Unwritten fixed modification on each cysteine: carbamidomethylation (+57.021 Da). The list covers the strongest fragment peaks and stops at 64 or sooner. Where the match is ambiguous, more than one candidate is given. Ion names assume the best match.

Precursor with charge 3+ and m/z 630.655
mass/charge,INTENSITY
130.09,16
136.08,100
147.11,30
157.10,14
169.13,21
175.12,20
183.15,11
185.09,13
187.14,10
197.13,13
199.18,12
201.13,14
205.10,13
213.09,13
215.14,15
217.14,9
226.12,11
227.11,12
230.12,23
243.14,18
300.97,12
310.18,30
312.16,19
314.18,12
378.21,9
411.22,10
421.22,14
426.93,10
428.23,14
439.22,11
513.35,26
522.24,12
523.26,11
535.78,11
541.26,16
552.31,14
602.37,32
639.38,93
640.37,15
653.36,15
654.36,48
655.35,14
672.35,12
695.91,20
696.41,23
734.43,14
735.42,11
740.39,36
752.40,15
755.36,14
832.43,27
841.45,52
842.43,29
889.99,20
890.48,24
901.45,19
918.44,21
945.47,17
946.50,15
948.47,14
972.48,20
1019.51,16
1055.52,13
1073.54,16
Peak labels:
ion	m/z
imm(Y)	136.08
y7	841.45
b6	654.36
y6	740.39
y1	147.11
y2	310.18
b8	918.44
y8	972.48
b8-NH3	901.45
b3	312.16
precursor++	945.47
b5	541.26
y1-NH3	130.09
y9	1073.54
y5	653.36
y4	552.31
y7++	421.22
a2	185.09
y9-H2O	1055.52
b2	213.09
y3	439.22
b5-H2O	523.26
Matches:
#1 DPVTQLYTMTSTLEYK, probability 99%
Calculated mass: 1888.9128 Da
Explained intensity: 42%
Protein: CD166 antigen (ALCAM, Q13740)
Protein's organism: Homo sapiens

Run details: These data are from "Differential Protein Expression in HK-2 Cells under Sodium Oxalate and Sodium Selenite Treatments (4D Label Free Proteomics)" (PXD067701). Source species: Homo sapiens. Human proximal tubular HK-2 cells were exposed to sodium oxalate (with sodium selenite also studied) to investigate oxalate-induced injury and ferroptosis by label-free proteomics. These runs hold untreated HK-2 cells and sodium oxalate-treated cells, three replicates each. Experimental condition: strain: HK-2; material: cells. Peptides were generated by digestion with trypsin. Instrument and fragmentation method: Q Exactive, HCD.